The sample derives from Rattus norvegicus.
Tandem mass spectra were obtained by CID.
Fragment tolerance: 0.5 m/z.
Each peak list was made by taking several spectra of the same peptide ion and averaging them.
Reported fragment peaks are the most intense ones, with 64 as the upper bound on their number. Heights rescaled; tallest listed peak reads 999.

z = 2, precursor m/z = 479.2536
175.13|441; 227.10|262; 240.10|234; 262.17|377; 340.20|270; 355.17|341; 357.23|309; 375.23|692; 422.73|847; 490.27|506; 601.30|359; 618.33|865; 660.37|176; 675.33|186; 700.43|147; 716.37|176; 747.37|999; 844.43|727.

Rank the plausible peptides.
LPEQDISR
Assignment confidence: 0.99

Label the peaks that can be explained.
y1 at 175.13, y2 at 262.17, b3 at 340.20, y3-H2O at 357.23, y3 at 375.23, y7++ at 422.73, y4 at 490.27, y5-NH3 at 601.30, y5 at 618.33, y6 at 747.37, y7 at 844.43